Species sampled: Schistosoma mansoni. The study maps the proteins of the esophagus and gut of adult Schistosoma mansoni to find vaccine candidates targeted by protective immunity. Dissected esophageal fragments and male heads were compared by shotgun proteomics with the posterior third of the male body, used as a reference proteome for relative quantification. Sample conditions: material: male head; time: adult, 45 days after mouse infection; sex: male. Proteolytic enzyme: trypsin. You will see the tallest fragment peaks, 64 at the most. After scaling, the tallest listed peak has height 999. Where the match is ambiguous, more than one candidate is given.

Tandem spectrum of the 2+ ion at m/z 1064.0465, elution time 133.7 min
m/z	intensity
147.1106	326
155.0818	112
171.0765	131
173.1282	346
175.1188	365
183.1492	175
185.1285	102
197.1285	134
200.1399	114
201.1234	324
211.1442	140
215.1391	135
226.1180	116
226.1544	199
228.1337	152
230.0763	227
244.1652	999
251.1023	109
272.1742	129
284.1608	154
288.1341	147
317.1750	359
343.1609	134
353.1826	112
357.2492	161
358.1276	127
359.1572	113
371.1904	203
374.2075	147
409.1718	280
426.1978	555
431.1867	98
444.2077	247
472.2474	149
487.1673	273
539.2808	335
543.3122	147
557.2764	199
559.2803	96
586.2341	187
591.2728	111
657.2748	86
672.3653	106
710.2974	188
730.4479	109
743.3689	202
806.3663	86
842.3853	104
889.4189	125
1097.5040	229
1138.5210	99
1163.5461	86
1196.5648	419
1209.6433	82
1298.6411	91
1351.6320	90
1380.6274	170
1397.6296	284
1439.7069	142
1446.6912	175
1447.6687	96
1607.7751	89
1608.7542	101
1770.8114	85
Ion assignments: 147.11 y1 +K, 244.17 y2 +P, 357.25 y3 +L, 730.45 y6 +PIY, 1439.71 y12, 201.12 b2 +SL, 1397.63 b12, 1607.78 b14 +PI, 1770.81 b15 +Y, 226.15 y2-H2O, 284.16 b3-H2O, 371.19 b4-H2O, 557.28 b5-H2O, 1380.63 b12-NH3, 173.13 a2, 374.21 internal-PIY
ID: SLTSWINQDHTNPIYLPK
Conf.: 0.90
Bond coverage: 7 of 17
Taxon: Schistosoma mansoni
Observed mass: 2126.078 Da
Residues whose order the peaks leave open: S1-L2, T3-I6, N7-N12, P13-I14